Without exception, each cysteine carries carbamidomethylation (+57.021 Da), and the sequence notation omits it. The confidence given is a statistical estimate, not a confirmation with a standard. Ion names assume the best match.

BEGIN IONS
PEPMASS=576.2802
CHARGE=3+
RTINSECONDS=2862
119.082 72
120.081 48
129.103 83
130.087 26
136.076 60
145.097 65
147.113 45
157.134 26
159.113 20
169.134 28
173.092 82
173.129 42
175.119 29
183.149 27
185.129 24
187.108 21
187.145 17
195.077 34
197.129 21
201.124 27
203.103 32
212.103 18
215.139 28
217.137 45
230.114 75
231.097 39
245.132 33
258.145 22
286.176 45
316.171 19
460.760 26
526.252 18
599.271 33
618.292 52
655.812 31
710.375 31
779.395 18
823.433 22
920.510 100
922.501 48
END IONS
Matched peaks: 147.113 is y1+; 618.292 is y5+; 599.271 is y11++; 655.812 is y12++; 173.092 is b2+; 286.176 is b3+; 129.103 is y1-H2O+; 130.087 is y1-NH3+; 145.097 is a2+; 316.171 is int. ALM
ID: TALMLAAENGHPDCVK
Confidence: 90%
Elemental formula: C72H119N21O24S2 | Calculated mass: 1725.8178 Da | Matched intensity: 31% | Bonds covered: 6 of 15 | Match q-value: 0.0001 | From protein: Ankyrin repeat protein 1 (GL50803_0014679, A0A644F065) | Measured neutral mass: 1725.819 Da

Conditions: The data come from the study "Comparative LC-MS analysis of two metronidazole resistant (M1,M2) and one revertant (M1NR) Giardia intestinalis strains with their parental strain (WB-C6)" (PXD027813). Derived from Giardia lamblia ATCC 50803. Experimental condition: material: trophozoite cells; medium: TYI-S-33; strain: WB-C6; genotype: parental, metronidazole sensitive. Digestion of the proteins employed trypsin. Setup: Q Exactive Plus, HCD.